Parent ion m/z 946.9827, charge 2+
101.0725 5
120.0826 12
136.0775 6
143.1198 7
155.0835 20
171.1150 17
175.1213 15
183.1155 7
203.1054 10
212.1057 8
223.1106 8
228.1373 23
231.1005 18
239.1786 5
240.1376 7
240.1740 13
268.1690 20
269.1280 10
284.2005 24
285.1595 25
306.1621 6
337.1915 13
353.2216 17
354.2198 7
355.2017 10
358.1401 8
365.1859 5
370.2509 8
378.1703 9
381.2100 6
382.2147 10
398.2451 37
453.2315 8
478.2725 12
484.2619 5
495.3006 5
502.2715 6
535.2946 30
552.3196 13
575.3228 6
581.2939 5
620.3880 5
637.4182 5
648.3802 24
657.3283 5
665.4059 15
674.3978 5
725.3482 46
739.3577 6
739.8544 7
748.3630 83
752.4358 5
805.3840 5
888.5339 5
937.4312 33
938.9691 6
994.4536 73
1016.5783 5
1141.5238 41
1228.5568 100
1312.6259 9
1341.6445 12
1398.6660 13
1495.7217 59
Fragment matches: 175.1213: y1 +R, 306.1621: y2 +M, 453.2315: y3 +F, 581.2939: y4 +Q, 725.3482: y6 +GS, 937.4312: y8 +PN[+0.9840], 994.4536: y9 +G, 1141.5238: y10 +F, 1228.5568: y11 +S, 1341.6445: y12 +I, 1398.6660: y13 +G, 1495.7217: y14 +P, 748.3630: y14(2+), 805.3840: y15(2+) +N, 171.1150: b2 +LG, 284.2005: b3 +L, 398.2451: b4 +N, 495.3006: b5 +P, 552.3196: b6 +G, 665.4059: b7 +I, 752.4358: b8 +S, 739.3577: y14-H2O(2+), 739.8544: y14-NH3(2+), 478.2725: b5-NH3, 535.2946: b6-NH3, 648.3802: b7-NH3, 143.1198: a2, 370.2509: a4, 155.0835: internal-PG, 212.1057: internal-NP, 228.1373: internal-LN, 268.1690: internal-PGI, 269.1280: internal-NPG, 285.1595: internal-GLN, 355.2017: internal-PGIS, 382.2147: internal-GLNP, 502.2715: internal-PGISF, 101.0725: imm. Q, 120.0826: imm. F
Best hit: LGLNPGISFGPN[+0.9840]GSQFMR, 99%
Chemical formula: C84H129N23O25S | Calculated monoisotopic mass: 1891.9251 Da | Mass error: +13.6 ppm | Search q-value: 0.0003 | From protein: cysteine-S-conjugate beta-lyase (RAK27_00025, A0AAW9JKG3) | Residues: 350-367 | Organism: Carnobacterium maltaromaticum | Neutral mass: 1891.951 Da | Residues whose order the peaks leave open: L1-G2, P11-N12, G13-S14

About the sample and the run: Recorded for this sample: material: bacterial cells; medium: meat simulation medium; time: exponential growth phase. Enzymatic digestion was performed using trypsin. Instrument: Q Exactive HF-X; fragmentation: HCD.